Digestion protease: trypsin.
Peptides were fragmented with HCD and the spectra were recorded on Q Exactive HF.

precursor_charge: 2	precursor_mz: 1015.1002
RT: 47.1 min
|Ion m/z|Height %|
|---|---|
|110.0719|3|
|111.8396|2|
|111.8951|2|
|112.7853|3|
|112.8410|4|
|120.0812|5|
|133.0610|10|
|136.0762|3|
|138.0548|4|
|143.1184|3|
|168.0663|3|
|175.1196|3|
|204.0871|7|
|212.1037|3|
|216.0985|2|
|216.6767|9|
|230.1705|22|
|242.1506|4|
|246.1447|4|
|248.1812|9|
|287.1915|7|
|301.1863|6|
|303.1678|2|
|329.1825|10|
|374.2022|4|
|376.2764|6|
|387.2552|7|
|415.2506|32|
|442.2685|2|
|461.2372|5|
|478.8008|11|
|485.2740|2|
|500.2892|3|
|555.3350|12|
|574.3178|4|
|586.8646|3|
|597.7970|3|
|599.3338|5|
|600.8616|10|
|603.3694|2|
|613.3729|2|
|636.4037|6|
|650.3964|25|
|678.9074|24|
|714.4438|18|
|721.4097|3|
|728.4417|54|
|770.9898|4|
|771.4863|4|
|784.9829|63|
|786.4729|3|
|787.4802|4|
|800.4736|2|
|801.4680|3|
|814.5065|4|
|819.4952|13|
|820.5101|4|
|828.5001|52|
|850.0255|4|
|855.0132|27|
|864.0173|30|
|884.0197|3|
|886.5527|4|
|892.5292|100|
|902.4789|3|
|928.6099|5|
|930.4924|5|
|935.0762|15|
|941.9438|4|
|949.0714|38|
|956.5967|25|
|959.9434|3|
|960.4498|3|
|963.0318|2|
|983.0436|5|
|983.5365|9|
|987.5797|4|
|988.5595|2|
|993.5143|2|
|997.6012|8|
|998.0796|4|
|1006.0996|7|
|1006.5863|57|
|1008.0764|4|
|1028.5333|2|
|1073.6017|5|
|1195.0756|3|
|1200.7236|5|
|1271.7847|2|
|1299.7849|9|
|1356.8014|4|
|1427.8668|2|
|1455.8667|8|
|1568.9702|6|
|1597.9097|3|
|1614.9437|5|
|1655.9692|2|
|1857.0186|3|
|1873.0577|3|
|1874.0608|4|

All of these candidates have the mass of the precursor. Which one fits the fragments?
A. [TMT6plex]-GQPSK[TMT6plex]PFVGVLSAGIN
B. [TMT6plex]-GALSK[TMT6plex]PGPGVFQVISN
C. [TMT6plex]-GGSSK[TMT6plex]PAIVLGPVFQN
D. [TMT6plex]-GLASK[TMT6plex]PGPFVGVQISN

[TMT6plex]-GQPSK[TMT6plex]PFVGVLSAGIN (A).

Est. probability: 99%
Identified fragments: {"892.5292": "b14 2+", "784.9829": "b11 2+", "1006.5863": "parent-NH3 2+", "728.4417": "b10 2+", "828.5001": "b12 2+", "949.0714": "b15 2+", "415.2506": "b2", "864.0173": "b13 2+", "855.0132": "b13-H2O 2+", "956.5967": "b5", "650.3964": "b8 2+", "678.9074": "b9 2+", "230.1705": "tag ion", "819.4952": "b12-H2O 2+", "133.0610": "y1", "329.1825": "int LSAG", "1299.7849": "b8", "1455.8667": "b10", "387.2552": "a2", "287.1915": "b1", "1006.0996": "parent-H2O 2+", "1568.9702": "b11", "120.0812": "F immonium", "1200.7236": "b7", "1073.6017": "y11", "461.2372": "y5", "1614.9437": "y14", "599.3338": "b4", "574.3178": "y6", "374.2022": "y4", "1356.8014": "b9", "246.1447": "y2", "242.1506": "int AGI", "786.4729": "int PSK[TMT6plex]PF", "884.0197": "b14-NH3 2+", "500.2892": "int PFVGV", "1597.9097": "y14-NH3", "216.0985": "int SAG", "1271.7847": "a8", "303.1678": "y3", "613.3729": "int PFVGVL"}